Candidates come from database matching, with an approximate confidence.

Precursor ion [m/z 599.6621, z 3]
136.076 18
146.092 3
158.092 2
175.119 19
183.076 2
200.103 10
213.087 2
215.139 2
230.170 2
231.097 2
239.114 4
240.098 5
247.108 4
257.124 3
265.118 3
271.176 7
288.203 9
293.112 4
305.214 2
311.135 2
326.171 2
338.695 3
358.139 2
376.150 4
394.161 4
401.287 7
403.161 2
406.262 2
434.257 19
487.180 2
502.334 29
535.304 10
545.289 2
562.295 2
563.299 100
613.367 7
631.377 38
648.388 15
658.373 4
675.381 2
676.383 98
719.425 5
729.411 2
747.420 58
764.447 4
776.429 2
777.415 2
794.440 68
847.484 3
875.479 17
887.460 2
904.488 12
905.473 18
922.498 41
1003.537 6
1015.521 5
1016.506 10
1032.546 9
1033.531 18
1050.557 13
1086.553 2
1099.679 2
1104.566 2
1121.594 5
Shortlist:
* [+304.2071]-EELAQQYETILR | near certain, 99%
Calculated monoisotopic mass: 1795.9641 Da
Precursor error: +0.2 ppm
Explained intensity: 92%
Backbone bonds with an ion: 11 of 11
Taxon: Rattus norvegicus
Precursor neutral mass: 1795.964 Da
Residues whose order the peaks leave open: none
What each peak is: 175.119 = y1+, 288.203 = y2+, 401.287 = y3+, 502.334 = y4+, 631.377 = y5+, 794.440 = y6+, 922.498 = y7+, 1050.557 = y8+, 1121.594 = y9+, 434.257 = b1+, 563.299 = b2+, 676.383 = b3+, 747.420 = b4+, 875.479 = b5+, 1003.537 = b6+, 158.092 = y1-NH3+, 271.176 = y2-NH3+, 613.367 = y5-H2O+, 776.429 = y6-H2O+, 777.415 = y6-NH3+, 904.488 = y7-H2O+, 905.473 = y7-NH3+, 1032.546 = y8-H2O+, 1033.531 = y8-NH3+, 1104.566 = y9-NH3+, 545.289 = b2-H2O+, 658.373 = b3-H2O+, 729.411 = b4-H2O+, 406.262 = a1+, 535.304 = a2+, 648.388 = a3+, 719.425 = a4+, 847.484 = a5+, 200.103 = internal AQ, 213.087 = internal ET-H2O, 215.139 = internal TI, 231.097 = internal ET, 257.124 = internal QQ, 265.118 = internal YE-CO, 293.112 = internal YE, 376.150 = internal YET-H2O, 394.161 = internal YET, 136.076 = imm Y, 305.214 = whole tag

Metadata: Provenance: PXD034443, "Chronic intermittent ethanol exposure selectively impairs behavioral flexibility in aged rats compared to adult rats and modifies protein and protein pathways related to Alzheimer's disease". The sample originates from Rattus norvegicus. Proteolytic enzyme: trypsin. Instrument | Q Exactive HF.